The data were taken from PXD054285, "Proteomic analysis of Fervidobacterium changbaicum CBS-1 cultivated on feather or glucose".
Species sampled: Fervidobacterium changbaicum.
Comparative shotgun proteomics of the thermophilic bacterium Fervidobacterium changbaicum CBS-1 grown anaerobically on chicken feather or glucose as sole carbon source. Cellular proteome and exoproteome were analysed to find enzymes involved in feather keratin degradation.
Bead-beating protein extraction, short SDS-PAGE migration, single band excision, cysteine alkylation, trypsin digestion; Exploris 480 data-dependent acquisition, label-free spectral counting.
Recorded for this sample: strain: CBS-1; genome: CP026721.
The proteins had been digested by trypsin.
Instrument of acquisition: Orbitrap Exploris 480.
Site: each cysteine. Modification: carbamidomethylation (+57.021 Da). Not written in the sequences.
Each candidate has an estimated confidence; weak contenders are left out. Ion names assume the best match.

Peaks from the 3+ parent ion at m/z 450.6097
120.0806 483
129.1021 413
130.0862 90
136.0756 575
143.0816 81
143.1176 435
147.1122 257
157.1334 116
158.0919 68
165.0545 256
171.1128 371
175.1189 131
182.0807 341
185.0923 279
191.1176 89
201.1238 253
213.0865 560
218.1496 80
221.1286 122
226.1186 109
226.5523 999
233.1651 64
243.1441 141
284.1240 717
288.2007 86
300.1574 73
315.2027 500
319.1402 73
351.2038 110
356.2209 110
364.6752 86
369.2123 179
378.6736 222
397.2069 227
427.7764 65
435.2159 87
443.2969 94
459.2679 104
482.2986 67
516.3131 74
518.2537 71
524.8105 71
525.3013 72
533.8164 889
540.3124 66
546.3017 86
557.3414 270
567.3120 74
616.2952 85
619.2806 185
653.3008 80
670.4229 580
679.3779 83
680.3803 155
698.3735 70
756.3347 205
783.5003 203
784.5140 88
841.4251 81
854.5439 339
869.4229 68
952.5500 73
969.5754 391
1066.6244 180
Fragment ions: 533.8164 (y10^2), 284.1240 (PDA internal), 670.4229 (y6), 315.2027 (y3), 143.1176 (a2), 129.1021 (y1-18), 969.5754 (y9), 171.1128 (b2), 854.5439 (y8), 557.3414 (y5), 147.1122 (y1), 201.1238 (y2-17), 397.2069 (IPDA internal), 783.5003 (y7), 1066.6244 (y10), 443.2969 (y4), 130.0862 (y1-17), 218.1496 (y2), 567.3120 (b6), 952.5500 (y9-17), 300.1574 (DAI internal), 525.3013 (y10-17^2), 524.8105 (y10-18^2), 540.3124 (y5-17), 427.7764 (y8^2)
Putative IDs:
1) IGIPDAILNKPAK: 99%
PTMs: none
Chemical formula: C62H108N16O17
Monoisotopic mass: 1348.8078 Da
Precursor error: -0.4 ppm
Explained intensity: 50%
Bond coverage: 11 of 12
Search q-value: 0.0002
Taxon: Fervidobacterium changbaicum
Order taken from the database: I1-G2